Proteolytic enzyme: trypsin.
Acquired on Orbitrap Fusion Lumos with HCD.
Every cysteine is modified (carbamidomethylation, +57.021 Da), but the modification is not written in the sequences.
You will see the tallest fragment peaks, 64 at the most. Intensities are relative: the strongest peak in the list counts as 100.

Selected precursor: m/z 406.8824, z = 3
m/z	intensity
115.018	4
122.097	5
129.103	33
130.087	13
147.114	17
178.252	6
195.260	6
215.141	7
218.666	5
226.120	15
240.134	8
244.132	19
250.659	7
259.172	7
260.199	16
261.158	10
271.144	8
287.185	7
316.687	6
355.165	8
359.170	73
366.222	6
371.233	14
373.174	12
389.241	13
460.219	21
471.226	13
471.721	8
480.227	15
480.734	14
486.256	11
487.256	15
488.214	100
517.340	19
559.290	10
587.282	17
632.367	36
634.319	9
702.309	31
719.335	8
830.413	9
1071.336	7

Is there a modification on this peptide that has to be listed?
None to report.

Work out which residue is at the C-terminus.
Lysine, i.e. K.

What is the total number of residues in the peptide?
Peptide length = 10 residues.

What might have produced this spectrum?
RSDEVDKELK (high, 99%)

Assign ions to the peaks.
488.214 -> b4; 359.170 -> b3; 632.367 -> y5; 129.103 -> y1-H2O; 702.309 -> b6; 460.219 -> a4; 244.132 -> internal-DK; 517.340 -> y4; 147.114 -> y1; 587.282 -> b5; 260.199 -> y2; 480.227 -> b8^2+; 371.233 -> y3-H2O; 130.087 -> y1-NH3; 471.226 -> b8-H2O^2+; 389.241 -> y3; 373.174 -> internal-DKE; 486.256 -> internal-DKEL; 559.290 -> a5; 830.413 -> b7; 355.165 -> internal-DKE-H2O; 250.659 -> y4-NH3^2+; 259.172 -> y4^2+; 316.687 -> y5^2+; 366.222 -> y6^2+

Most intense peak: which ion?
m/z 488.214 corresponds to b4, i.e. the first 4 residues (RSDE), charge 1+.

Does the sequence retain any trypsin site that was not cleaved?
2 left uncut: after R1 and K7.

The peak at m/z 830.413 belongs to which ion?
m/z 830.413 corresponds to b7, i.e. the first 7 residues (RSDEVDK), charge 1+.